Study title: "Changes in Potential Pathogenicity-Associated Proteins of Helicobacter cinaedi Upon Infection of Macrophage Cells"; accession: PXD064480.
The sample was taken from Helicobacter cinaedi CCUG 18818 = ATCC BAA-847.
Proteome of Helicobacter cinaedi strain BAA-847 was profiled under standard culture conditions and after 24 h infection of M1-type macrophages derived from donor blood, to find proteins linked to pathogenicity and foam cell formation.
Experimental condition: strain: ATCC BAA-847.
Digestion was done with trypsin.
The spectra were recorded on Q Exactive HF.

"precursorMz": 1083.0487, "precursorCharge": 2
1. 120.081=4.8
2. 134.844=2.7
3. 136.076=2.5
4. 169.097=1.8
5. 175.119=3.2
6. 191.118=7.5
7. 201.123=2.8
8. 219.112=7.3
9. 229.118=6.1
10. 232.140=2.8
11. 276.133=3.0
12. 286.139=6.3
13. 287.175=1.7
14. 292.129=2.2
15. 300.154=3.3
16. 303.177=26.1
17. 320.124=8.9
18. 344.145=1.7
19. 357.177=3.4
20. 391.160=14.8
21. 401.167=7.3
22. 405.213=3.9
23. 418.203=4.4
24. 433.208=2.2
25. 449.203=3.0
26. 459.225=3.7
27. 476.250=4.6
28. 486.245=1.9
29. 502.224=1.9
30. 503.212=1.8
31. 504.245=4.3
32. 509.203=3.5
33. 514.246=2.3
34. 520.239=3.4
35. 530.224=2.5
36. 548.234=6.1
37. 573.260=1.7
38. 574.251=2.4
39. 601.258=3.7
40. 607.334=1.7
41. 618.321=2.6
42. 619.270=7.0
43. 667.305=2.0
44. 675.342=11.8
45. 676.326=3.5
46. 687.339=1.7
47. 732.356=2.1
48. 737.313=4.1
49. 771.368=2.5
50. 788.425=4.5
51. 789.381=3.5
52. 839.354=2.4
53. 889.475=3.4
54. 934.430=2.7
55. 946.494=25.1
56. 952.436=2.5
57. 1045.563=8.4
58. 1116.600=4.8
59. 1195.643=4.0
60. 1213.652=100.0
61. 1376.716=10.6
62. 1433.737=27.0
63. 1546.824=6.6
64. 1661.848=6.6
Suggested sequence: AFGDIDLGYPAVGTIGSLDAGR, secure
PTMs: none
Monoisotopic mass: 2164.0800 Da
Precursor error: +1.3 ppm
Intensity explained: 87%
Backbone bonds with an ion: 19 of 21
Precursor neutral mass: 2164.083 Da
What each peak is:
175.12,y1
232.14,y2
303.18,y3
418.20,y4
618.32,y6
675.34,y7
788.43,y8
889.48,y9
946.49,y10
1045.56,y11
1116.60,y12
1213.65,y13
607.33,y13 2+
1376.72,y14
1433.74,y15
1546.82,y16
1661.85,y17
219.11,b2
276.13,b3
391.16,b4
504.25,b5
619.27,b6
732.36,b7
789.38,b8
952.44,b9
1195.64,y13-H2O
601.26,b6-H2O
771.37,b8-H2O
934.43,b9-H2O
191.12,a2
476.25,a5
169.10,internal PA
201.12,internal SL
229.12,internal DI
286.14,internal GDI
300.15,internal LDA
320.12,internal FGD
344.15,internal DID
357.18,internal LDAG
401.17,internal GDID
433.21,internal FGDI
449.20,internal DLGY
120.08,Imm-F
136.08,Imm-Y